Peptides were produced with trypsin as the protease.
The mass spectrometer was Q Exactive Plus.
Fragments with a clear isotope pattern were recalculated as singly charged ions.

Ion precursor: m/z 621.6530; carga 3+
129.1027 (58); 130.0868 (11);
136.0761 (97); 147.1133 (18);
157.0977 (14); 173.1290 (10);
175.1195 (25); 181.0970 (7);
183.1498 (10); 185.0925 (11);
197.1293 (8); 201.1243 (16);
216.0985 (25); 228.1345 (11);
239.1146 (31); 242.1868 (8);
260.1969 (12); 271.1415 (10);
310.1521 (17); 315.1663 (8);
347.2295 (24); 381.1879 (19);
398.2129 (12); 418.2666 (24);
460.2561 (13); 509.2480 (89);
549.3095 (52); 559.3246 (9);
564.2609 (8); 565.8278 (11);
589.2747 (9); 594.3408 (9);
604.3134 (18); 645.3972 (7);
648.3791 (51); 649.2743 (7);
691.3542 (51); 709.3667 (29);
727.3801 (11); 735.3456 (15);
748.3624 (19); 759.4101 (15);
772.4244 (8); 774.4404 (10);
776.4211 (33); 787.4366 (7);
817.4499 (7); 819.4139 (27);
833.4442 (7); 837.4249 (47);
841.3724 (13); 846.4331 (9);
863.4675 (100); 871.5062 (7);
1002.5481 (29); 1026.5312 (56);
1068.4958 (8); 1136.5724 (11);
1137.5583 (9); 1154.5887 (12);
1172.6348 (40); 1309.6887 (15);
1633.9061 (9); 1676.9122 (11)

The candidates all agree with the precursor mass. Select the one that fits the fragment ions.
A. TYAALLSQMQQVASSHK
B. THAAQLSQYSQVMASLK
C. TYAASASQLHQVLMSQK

Final answer: B, THAAQLSQYSQVMASLK.

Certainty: 0.99
Fragment ions: y1 at 147.11, y2 at 260.20, y3 at 347.23, y4 at 418.27, y5 at 549.31, y6 at 648.38, y8 at 863.47, y9 at 1026.53, y10 at 1154.59, b2 at 239.11, b3 at 310.15, b4 at 381.19, b5 at 509.25, b7 at 709.37, b8 at 837.42, y1-18 at 129.10, y1-17 at 130.09, y2-18 at 242.19, y4-17^2 at 201.12, y7-17 at 759.41, y8-17 at 846.43, y10-18 at 1136.57, y10-17 at 1137.56, b7-18 at 691.35, b8-18 at 819.41, SQ internal at 216.10, QV internal at 228.13, AAQ internal at 271.14, SQV internal at 315.17, immonium Y at 136.08